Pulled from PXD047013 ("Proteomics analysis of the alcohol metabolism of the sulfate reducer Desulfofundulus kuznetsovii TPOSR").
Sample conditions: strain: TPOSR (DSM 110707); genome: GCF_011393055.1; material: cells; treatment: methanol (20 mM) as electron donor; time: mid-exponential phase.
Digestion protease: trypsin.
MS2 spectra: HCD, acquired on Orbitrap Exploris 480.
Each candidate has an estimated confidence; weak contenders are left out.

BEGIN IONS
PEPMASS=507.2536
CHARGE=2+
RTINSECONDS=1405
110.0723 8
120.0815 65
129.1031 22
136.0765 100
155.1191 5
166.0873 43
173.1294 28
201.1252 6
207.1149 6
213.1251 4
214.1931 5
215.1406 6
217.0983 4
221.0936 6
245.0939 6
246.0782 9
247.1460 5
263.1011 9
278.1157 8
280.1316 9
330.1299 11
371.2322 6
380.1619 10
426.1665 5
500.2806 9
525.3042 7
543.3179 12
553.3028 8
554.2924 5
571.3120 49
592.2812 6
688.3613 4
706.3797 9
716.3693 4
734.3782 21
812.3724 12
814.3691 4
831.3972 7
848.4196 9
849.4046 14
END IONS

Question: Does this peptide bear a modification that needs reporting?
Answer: The answer is no.

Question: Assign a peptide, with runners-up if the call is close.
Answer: KIEEAYNF (confident)

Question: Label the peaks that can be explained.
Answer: immonium F = 120.0815, immonium Y = 136.0765, y1 = 166.0873, a2 = 214.1931, y2-NH3 = 263.1011, YN internal = 278.1157, y2 = 280.1316, EEA internal = 330.1299, b3 = 371.2322, y3-NH3 = 426.1665, b4 = 500.2806, a5 = 543.3179, b5-H2O = 553.3028, b5-NH3 = 554.2924, b5 = 571.3120, a6 = 706.3797, b6-H2O = 716.3693, b6 = 734.3782, b7-NH3 = 831.3972, b7 = 848.4196

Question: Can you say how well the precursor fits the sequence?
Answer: Error +6.0 ppm vs. calculated m/z 507.2506.

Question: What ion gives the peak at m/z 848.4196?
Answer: The ion at m/z 848.4196 is b7, corresponding to the first 7 residues (KIEEAYN), charge 1+.

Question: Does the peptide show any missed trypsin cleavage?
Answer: missed=1; after K1.